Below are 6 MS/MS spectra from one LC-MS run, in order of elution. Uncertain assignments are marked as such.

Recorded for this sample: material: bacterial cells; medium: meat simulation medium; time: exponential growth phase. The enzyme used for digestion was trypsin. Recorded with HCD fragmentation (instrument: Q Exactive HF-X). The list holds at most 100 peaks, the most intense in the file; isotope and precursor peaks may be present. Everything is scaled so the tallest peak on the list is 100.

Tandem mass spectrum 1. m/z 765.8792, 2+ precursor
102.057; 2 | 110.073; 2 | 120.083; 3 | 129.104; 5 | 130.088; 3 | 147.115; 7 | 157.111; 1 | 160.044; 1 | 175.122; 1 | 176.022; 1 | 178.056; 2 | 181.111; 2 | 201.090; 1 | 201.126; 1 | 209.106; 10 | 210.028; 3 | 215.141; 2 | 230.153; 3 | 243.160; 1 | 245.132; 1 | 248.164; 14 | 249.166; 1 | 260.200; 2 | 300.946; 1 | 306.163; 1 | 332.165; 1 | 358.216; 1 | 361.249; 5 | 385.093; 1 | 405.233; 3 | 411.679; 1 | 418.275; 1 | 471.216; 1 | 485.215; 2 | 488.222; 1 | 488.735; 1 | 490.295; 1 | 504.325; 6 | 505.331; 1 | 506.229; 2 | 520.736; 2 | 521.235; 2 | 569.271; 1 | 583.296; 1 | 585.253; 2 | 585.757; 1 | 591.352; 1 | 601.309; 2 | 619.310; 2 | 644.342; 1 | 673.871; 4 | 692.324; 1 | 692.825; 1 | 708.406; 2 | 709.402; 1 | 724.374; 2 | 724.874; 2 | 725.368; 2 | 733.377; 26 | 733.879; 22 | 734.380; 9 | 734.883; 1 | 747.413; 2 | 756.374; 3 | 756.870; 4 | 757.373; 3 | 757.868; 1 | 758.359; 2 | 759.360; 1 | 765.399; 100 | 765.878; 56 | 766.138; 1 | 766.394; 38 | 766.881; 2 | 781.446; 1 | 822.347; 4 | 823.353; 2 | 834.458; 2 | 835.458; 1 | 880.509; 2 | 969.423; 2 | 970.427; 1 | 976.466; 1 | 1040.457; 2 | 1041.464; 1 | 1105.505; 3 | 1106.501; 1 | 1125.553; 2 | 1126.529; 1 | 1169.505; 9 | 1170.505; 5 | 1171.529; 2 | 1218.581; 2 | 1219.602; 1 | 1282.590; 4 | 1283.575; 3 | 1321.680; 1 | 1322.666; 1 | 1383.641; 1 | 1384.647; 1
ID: RNM[Oxidation]TTSDFAEITK picked at isotope +1, 99%
Elemental formula: C63H104N18O24S; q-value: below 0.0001; Protein match: Large ribosomal subunit protein uL2 (rplB, A0AB35G078); Measured neutral mass: 1529.744 Da (M+1 peak)
Identified fragments: precursor-CH4SO²⁺ = 733.377, precursor-CH4SO²⁺ 13C = 733.879, y2 = 248.164, b10 = 1169.505, precursor-CH4SO²⁺ 13C2 = 734.380, y1 = 147.115, b10 13C = 1170.505, y1-H2O = 129.104, y3 = 361.249, precursor-NH3²⁺ = 756.870, b7 = 822.347, b11 = 1282.590, b10-CH4SO = 1105.505, Imm-F = 120.083, precursor-H2O²⁺ = 756.374, y2-H2O = 230.153, precursor-NH3²⁺ 13C = 757.373, y1-NH3 = 130.088, b9²⁺ = 520.736, y6 = 708.406, b9 = 1040.457, Imm-E = 102.057, b7 13C = 823.353, b9²⁺ 13C = 521.235, b10²⁺ = 585.253, b8 = 969.423, b8²⁺ = 485.215, a2 = 243.160, b10-CH4SO 13C = 1106.501, y2 13C = 249.166, y4 = 490.295, b9 13C = 1041.464, precursor-NH3²⁺ 13C2 = 757.868, b10²⁺ 13C = 585.757, b12 = 1383.641, precursor-CH4SO²⁺ 13C3 = 734.883, b12²⁺ = 692.324, b12²⁺ 13C = 692.825, b9-CH4SO = 976.466, b12 13C = 1384.647, b8 13C = 970.427, b7²⁺ = 411.679

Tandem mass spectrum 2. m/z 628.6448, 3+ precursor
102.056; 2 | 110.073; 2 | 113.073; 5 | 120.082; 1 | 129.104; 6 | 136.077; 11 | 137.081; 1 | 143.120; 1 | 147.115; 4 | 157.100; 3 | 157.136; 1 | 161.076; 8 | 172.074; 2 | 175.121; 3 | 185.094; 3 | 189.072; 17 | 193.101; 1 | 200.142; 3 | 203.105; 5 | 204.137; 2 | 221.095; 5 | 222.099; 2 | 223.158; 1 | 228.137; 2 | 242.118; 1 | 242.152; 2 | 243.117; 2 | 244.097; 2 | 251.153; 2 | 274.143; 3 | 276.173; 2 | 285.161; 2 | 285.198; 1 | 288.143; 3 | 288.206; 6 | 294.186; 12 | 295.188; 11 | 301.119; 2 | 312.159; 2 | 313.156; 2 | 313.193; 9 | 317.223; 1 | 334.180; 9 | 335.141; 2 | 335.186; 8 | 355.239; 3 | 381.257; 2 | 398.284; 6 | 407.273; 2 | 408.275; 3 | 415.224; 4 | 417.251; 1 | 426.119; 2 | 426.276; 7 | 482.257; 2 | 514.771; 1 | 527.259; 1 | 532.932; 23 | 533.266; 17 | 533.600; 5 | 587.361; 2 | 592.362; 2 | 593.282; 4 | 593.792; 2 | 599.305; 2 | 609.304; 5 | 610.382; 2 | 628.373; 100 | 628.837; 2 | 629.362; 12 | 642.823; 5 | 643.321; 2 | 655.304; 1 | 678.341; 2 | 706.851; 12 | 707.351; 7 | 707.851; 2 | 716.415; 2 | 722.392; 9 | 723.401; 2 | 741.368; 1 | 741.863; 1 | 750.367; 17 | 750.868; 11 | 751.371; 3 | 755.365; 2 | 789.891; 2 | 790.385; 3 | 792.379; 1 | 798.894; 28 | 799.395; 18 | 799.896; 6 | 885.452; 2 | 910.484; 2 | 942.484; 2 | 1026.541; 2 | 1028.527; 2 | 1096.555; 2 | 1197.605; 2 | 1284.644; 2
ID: GMVPSGASTGEH[Carbamidomethyl]EAVELR, 75%
Measured neutral mass: 1882.913 Da
Identified fragments: y15²⁺ = 798.894, y15³⁺ = 532.932, y15²⁺ 13C = 799.395, b2 = 189.072, y14²⁺ = 750.367, y15³⁺ 13C = 533.266, y5²⁺ = 294.186, y13²⁺ = 706.851, y14²⁺ 13C = 750.868, a2 = 161.076, y13²⁺ 13C = 707.351, y2 = 288.206, y15²⁺ 13C2 = 799.896, y11²⁺ = 642.823, y15³⁺ 13C2 = 533.600, b3 = 288.143, y14²⁺ 13C2 = 751.371, y1 = 175.121, y15-NH3²⁺ = 790.385, y5 = 587.361, y15-H2O²⁺ = 789.891, y7 = 910.484, y9 = 1096.555, y11²⁺ 13C = 643.321, Imm-E = 102.056, int PSGA = 313.156, y12²⁺ = 678.341, y13²⁺ 13C2 = 707.851, Imm-H = 110.073, y11 = 1284.644, y10²⁺ = 599.305, y10 = 1197.605, y14-H2O²⁺ = 741.368, y3 = 417.251, int PSG = 242.118

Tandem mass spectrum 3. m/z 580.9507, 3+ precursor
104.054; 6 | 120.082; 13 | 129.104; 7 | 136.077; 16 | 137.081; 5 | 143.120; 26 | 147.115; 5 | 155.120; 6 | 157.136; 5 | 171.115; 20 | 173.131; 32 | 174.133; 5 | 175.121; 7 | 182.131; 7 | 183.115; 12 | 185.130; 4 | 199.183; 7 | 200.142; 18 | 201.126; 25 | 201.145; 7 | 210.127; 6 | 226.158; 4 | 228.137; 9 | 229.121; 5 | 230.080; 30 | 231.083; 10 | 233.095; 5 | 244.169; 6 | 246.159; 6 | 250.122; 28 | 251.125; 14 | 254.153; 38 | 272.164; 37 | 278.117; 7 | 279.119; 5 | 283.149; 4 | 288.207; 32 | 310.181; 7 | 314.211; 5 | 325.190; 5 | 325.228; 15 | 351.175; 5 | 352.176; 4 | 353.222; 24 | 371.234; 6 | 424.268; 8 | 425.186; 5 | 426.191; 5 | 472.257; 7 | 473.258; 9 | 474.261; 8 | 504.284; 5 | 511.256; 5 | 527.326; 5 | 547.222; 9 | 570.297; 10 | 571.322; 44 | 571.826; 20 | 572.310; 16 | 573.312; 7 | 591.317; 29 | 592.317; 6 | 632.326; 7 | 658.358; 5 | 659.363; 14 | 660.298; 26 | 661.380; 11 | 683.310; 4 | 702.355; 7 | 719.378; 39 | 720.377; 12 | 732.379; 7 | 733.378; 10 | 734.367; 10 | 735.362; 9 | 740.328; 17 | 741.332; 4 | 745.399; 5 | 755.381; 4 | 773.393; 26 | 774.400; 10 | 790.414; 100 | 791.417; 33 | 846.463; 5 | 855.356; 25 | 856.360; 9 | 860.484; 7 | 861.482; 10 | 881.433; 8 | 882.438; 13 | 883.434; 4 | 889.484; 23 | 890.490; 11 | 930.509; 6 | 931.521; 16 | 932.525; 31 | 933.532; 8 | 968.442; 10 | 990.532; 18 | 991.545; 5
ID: MDKGDIIIDGGN[Deamidated]SNYK, 85%
Elemental formula: C73H117N19O28S; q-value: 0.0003; Protein match: Decarboxylating 6-phosphogluconate dehydrogenase (gnd, A0AB35G114); Measured neutral mass: 1739.830 Da
Identified fragments: b7 = 773.393, y8 = 855.356, y7 = 740.328, Imm-Y = 136.077, b7 13C = 774.400, y9 = 968.442, b5 = 547.222, y8 13C = 856.360, y1-H2O = 129.104, y2 = 310.181, Imm-M = 104.054, y4 = 511.256, y1 = 147.115, a7 = 745.399, Imm-Y 13C = 137.081, y7 13C = 741.332, y6 = 683.310, b7-H2O = 755.381

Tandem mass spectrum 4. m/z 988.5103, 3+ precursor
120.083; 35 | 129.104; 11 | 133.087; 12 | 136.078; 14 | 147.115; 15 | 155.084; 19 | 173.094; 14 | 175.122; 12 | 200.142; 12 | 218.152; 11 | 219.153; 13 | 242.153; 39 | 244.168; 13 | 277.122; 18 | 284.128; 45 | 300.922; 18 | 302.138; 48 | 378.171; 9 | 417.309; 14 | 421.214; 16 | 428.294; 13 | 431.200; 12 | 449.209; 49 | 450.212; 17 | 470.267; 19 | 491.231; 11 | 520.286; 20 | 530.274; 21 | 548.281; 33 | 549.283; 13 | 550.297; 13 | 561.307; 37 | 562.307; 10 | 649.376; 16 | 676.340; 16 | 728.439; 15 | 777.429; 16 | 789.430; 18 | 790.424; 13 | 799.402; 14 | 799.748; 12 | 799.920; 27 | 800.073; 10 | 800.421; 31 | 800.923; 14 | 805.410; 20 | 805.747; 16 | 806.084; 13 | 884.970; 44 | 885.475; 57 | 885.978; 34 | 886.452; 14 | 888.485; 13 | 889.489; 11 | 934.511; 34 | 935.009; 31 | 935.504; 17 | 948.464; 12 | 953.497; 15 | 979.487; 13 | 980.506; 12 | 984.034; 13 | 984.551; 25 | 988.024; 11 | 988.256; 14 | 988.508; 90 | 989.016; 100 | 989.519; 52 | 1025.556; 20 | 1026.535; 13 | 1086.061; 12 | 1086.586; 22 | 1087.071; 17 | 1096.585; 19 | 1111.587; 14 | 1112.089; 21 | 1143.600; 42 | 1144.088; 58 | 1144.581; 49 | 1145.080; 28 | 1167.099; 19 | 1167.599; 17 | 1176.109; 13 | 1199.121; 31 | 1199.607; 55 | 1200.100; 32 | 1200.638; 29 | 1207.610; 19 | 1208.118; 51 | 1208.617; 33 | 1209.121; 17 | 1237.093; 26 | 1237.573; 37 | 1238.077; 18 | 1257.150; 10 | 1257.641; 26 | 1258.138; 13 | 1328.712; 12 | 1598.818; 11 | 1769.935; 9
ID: ATEFVQN[Deamidated]GM[Oxidation]VVGIGSGSTIAHVIDSLGER picked at isotope +2, 90%
Elemental formula: C126H205N35O45S; Protein match: Ribose-5-phosphate isomerase A (rpiA, A0ABS7V1B4); Measured neutral mass: 2962.509 Da (M+2 peak)
Identified fragments: y18²⁺ 13C = 885.475, y24²⁺ 13C = 1208.118, b4 = 449.209, b3 = 302.138, b3-H2O = 284.128, y18²⁺ = 884.970, b23²⁺ = 1143.600, y5 = 561.307, Imm-F = 120.083, y18²⁺ 13C2 = 885.978, y19²⁺ = 934.511, y24²⁺ 13C2 = 1208.617, b5 = 548.281, y19²⁺ 13C = 935.009, y16²⁺ 13C = 800.421, y24-NH3²⁺ = 1199.121, y16²⁺ = 799.920, y25²⁺ 13C = 1257.641, b5-H2O = 530.274, a5 = 520.286, y9 = 1025.556, y24²⁺ = 1207.610, y10 = 1096.585, b2-H2O = 155.084, y7 = 789.430, y24²⁺ 13C3 = 1209.121, b4 13C = 450.212, y19²⁺ 13C2 = 935.504, b6 = 676.340, a4 = 421.214, b2 = 173.094, y16²⁺ 13C2 = 800.923, y20²⁺ = 984.034, y8 = 888.485, y25²⁺ 13C2 = 1258.138, b5 13C = 549.283, y1 = 175.122, y22²⁺ = 1086.061, b4-H2O = 431.200, y16 = 1598.818, y8 13C = 889.489, y5 13C = 562.307, y25²⁺ = 1257.150, int TEF = 378.171

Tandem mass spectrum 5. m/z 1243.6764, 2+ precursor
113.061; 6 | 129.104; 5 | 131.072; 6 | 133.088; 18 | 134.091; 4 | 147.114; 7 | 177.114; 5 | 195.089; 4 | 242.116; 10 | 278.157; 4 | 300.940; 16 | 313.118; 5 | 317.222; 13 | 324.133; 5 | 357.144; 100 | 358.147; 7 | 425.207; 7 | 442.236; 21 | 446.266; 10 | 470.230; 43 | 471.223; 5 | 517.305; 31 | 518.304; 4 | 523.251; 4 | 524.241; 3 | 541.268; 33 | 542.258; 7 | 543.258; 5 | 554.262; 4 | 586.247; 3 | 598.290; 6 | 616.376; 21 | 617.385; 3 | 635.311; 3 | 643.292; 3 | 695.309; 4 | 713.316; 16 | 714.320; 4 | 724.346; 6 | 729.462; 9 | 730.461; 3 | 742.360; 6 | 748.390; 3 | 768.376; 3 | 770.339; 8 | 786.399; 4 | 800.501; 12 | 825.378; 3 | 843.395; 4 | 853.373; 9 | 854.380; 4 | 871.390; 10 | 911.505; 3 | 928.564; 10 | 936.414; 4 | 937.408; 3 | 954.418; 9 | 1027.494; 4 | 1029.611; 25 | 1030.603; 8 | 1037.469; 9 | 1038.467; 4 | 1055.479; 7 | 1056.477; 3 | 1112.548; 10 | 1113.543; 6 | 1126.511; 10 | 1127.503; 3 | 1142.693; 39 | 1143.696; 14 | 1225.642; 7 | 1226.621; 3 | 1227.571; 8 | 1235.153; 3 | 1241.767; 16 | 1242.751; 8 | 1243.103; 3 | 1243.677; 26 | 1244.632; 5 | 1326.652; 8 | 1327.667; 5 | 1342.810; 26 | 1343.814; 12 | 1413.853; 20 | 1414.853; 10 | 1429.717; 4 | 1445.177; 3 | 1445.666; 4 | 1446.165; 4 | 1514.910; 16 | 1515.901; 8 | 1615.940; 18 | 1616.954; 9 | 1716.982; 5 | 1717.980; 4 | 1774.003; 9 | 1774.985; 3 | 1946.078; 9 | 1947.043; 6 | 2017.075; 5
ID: [Delta:H(2)C(2)]-TNDIAGDGTTTATVLTQAIVAEGLK, 80%
Measured neutral mass: 2485.338 Da
Identified fragments: b3 = 357.144, b4 = 470.230, y11 = 1142.693, b5 = 541.268, y5 = 517.305, y13 = 1342.810, y10 = 1029.611, y6 = 616.376, a4 = 442.236, y14 = 1413.853, y16 = 1615.940, y15 = 1514.910, b7 = 713.316, y12 = 1241.767, y11 13C = 1143.696, y3 = 317.222, y13 13C = 1343.814, y8 = 800.501, y9 = 928.564, b12-H2O = 1126.511, b2 = 242.116, y14 13C = 1414.853, y4 = 446.266, b9 = 871.390, y7 = 729.462, y16 13C = 1616.954, b10-H2O = 954.418, y20 = 1946.078, y18 = 1774.003, b9-H2O = 853.373, b13-H2O = 1227.571, b8 = 770.339, y15 13C = 1515.901, b14-H2O = 1326.652, b3 13C = 358.147, y1 = 147.114, b11-H2O = 1055.479, b6 = 598.290, y1-H2O = 129.104, y21 = 2017.075, y17 = 1716.982, b14-H2O 13C = 1327.667, a9 = 843.395, b7-H2O = 695.309, b5-H2O = 523.251, b7 13C = 714.320, b9-H2O 13C = 854.380, y17 13C = 1717.980, y5 13C = 518.304, b11-H2O 13C = 1056.477, precursor-NH3²⁺ = 1235.153, b5-NH3 = 524.241, y7 13C = 730.461

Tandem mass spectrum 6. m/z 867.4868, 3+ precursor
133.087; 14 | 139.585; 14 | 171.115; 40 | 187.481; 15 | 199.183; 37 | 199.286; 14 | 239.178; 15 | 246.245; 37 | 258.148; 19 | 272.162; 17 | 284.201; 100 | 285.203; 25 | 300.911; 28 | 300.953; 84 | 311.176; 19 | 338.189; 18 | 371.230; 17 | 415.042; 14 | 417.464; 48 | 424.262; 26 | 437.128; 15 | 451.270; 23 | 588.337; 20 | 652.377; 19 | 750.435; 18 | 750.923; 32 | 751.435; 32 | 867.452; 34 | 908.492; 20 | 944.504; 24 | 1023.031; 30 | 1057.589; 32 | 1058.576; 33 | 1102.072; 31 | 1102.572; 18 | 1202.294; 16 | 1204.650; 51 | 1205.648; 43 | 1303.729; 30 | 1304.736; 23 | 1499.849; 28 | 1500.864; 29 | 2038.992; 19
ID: GLLLSAVESNDPVVFLENIHLYR picked at isotope +2, 60%; or GLLLSAVESN[Deamidated]DPVVFLENIHLYR picked at isotope +1, 30%
The 1 Da shift has two readings: isotope or deamidation.
Measured neutral mass: 2599.439 Da (M+2 peak)
Identified fragments (best match): b3 = 284.201, y9 = 1204.650, y9 13C = 1205.648, b2 = 171.115, y8 = 1057.589, y10 = 1303.729, y12 13C = 1500.864, y12 = 1499.849, b3 13C = 285.203, y7 = 944.504, y10 13C = 1304.736, y3 = 451.270, y4 = 588.337, y15²⁺ = 908.492, int SAV = 258.148, y10²⁺ = 652.377, y12²⁺ = 750.435, y2 = 338.189, int LSAV = 371.230, int LSA = 272.162